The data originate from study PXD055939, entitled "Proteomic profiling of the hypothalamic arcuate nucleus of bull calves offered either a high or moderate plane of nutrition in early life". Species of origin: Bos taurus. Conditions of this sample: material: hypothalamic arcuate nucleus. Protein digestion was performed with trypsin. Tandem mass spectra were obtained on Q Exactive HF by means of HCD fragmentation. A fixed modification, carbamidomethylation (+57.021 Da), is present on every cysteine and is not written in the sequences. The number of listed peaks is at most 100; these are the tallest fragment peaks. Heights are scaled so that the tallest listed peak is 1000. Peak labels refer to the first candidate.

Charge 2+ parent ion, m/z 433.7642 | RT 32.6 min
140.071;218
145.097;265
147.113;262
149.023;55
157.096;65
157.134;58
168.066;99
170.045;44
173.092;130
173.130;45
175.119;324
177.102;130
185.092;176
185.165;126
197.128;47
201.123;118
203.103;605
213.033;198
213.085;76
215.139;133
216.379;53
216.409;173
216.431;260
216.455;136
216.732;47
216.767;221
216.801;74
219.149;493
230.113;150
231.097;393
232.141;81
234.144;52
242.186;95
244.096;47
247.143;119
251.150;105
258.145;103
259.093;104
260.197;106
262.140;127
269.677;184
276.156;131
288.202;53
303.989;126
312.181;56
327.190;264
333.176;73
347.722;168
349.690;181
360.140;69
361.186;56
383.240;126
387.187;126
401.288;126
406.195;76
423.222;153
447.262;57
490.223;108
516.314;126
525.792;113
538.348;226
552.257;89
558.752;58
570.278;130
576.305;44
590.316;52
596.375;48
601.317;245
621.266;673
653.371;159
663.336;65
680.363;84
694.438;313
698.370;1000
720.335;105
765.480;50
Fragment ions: 175.119 y(1), 694.438 y(6), 145.097 a(2), 538.348 y(4), 269.677 y(4) 2+, 347.722 y(6) 2+, 230.113 b(3), 173.092 b(2), 383.240 y(7) 2+, 401.288 y(3), 288.202 y(2), 765.480 y(7)
Call: TAGVHLIR (prob. 0.99)
Formula: C38H67N13O10
Calculated monoisotopic mass: 865.5134 Da
Cleavages seen: 7 of 7
Organism: Bos taurus
Precursor neutral mass: 865.514 Da
Order not shown by the fragments: none